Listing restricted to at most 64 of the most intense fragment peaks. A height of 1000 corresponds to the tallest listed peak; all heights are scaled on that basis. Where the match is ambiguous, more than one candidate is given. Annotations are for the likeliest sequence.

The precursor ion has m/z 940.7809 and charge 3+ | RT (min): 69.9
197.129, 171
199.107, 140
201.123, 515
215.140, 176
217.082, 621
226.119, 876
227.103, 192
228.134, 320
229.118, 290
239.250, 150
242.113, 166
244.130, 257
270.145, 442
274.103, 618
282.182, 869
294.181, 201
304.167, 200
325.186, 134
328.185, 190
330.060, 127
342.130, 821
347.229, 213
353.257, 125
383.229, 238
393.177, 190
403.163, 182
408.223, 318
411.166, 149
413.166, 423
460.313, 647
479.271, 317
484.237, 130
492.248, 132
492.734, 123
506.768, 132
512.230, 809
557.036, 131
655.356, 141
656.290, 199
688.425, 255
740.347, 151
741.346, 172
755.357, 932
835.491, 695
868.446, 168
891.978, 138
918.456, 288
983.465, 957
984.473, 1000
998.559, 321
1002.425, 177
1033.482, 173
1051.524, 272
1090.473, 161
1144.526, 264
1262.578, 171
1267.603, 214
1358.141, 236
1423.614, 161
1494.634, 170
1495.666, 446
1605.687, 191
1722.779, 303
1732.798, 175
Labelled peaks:
347.229: y3 +TVK
460.313: y4 +L
688.425: y6 +LD
835.491: y7 +F
998.559: y8 +Y
217.082: b2 +TD
274.103: b3 +G
1144.526: b11
403.163: b4-H2O
Best hit: TDGFVITHGTDTM[Oxidation]EETAYFLDLTVK
Match confidence: highly likely
Elemental formula: C125H190N28O44S
Theoretical neutral mass: 2819.3211 Da
Precursor mass error: -0.1 ppm
Matched intensity: 19%
Bonds covered: 8 of 24
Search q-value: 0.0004
Observed mass: 2819.321 Da
Residues whose order the peaks leave open: T1-D2, F4-D11, T12-A17, L20-D21, T23-K25

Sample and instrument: Proteomics-type runs of Bacillus samples. Recorded for this sample: organism: Bacillus sp. Digest: trypsin.